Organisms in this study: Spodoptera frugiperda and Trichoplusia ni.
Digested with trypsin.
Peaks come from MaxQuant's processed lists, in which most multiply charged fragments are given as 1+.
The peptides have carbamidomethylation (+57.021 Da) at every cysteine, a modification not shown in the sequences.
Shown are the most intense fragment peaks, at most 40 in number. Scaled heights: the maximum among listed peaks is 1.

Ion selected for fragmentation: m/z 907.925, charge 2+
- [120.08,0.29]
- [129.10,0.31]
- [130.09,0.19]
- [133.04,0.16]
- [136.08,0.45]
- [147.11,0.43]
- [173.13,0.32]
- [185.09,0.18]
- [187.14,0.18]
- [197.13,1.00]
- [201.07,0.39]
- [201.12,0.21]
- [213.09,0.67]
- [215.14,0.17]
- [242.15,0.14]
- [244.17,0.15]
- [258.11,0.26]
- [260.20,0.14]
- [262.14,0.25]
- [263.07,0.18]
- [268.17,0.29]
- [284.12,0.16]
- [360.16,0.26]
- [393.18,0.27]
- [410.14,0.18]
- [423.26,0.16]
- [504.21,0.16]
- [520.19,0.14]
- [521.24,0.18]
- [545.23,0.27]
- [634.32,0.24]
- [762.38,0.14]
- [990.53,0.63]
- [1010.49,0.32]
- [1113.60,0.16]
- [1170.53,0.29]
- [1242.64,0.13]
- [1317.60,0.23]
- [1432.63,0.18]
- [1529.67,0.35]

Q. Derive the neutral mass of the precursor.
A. The value is 1813.835 Da, the product of (m/z − 1.00728) and 2.

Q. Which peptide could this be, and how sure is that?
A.
* ITAPDFCTFQLQMDK | 99%

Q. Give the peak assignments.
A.
ion	m/z
y1+	147.11
y2+	262.14
y3+	393.18
y4+	521.24
y5+	634.32
y6+	762.38
y8+	1010.49
y9+	1170.53
y10+	1317.60
y11+	1432.63
y12+	1529.67
b2+	215.14
y1-H2O+	129.10
y1-NH3+	130.09
y4-NH3+	504.21
b2-H2O+	197.13
b3-H2O+	268.17
a2+	187.14
internal PD-CO	185.09
internal PD	213.09
internal QL	242.15
internal APD	284.12
internal PDF	360.16
internal PDFC	520.19
immonium F	120.08
immonium C(cam)	133.04

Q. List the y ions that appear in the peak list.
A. y1, y2, y3, y4, y5, y6, y8, y9, y10, y11 and y12.

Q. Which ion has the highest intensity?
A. The peak at m/z 197.13 is assigned to b2-H2O+, which represents the first 2 residues (IT), charge 1+ after loss of water.